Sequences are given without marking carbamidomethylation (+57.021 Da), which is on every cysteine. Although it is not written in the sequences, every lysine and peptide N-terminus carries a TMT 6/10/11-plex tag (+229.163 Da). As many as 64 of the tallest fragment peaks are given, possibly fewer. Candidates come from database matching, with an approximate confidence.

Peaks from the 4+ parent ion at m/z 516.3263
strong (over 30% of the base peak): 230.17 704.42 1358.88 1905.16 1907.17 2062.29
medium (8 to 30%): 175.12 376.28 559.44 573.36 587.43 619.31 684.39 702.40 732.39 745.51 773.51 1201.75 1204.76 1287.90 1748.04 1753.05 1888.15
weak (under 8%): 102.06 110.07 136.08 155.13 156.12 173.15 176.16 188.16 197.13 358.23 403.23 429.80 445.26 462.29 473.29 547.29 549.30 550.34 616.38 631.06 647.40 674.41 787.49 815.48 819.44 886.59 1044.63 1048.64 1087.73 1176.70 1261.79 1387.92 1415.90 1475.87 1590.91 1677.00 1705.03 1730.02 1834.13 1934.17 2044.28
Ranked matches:
* KWIKDGPSSK: 0.99
Elemental formula: C84[13C]16H164N18[15N]4O23; Theoretical neutral mass: 2061.2758 Da; Error: +0.1 ppm; From protein: Tensin-3 (TNS3, Q68CZ2); Protein's organism: Homo sapiens; Neutral mass: 2061.276 Da; Residues whose order the peaks leave open: none
Peak annotations: 376.28 y1, 550.34 y3, 647.40 y4, 704.42 y5, 819.44 y6, 1176.70 y7, 1475.87 y9, 587.43 b1, 773.51 b2, 886.59 b3, 1358.88 b5, 1415.90 b6, 559.44 a1, 745.51 a2, 1387.92 a6, 2062.29 parent, 230.17 tag ion

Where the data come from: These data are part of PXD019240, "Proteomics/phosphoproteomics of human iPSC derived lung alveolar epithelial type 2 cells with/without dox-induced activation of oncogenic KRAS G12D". The sample is from Homo sapiens. Sample conditions: strain: iPSC line with NKX2-1 GFP and SFTPC tdTomato reporters; material: iPSC-derived alveolar epithelial type 2 cells; genotype: doxycycline-inducible KRAS G12D in AAVS1; extract: whole proteome; tmt mix: doxycycline vs vehicle. The peptides result from digestion with trypsin. Measured on Q Exactive HF-X. Fragments with a clear isotope pattern were recalculated as singly charged ions.